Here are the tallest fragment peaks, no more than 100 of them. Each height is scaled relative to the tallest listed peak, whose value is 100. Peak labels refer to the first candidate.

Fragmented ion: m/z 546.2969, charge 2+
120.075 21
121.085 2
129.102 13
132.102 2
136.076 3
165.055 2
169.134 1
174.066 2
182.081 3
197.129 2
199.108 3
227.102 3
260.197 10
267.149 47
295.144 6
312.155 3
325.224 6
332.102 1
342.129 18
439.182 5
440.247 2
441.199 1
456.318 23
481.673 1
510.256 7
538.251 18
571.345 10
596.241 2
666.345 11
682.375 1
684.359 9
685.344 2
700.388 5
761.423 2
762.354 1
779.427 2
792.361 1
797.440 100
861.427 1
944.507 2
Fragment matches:
mz,ion
797.44,y7
267.15,a2
456.32,y4
342.13,int. PED
538.25,int. PEDPV
666.35,int. PEDPVK
571.35,y5
260.20,y2
325.22,int. PVK
295.14,b2
439.18,int. PEDP
700.39,y6
227.10,int. PE
312.16,int. DPV
199.11,int. PE-28
440.25,int. DPVK
197.13,int. PV
132.10,y1
944.51,y8
779.43,y7-18
682.38,y6-18
169.13,int. PV-28
441.20,int. EDPV
Best match: FFPEDPVKI, very strong, 99%
PTMs: none
Molecular formula: C54H78N10O14
Monoisotopic mass: 1090.5699 Da
Protein match: 5-phosphohydroxy-L-lysine phospho-lyase (PHYKPL, Q8IUZ5)
Position in protein: 26-34
Order taken from the database: P6-V7

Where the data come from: This one is from Homo sapiens. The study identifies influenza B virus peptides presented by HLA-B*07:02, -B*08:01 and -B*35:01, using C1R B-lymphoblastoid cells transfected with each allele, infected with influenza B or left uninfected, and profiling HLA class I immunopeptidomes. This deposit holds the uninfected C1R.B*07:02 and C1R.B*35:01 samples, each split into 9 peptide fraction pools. Conditions of this sample: strain: C1R.B*35:01; material: B-lymphoblastoid cells; genotype: transfected with HLA-B*35:01; treatment: uninfected; extract: HLA class I peptides immunopurified with W6/32 antibody; fraction: pool 6. The analysis was done without digesting the sample with a protease. Instrument | Q Exactive.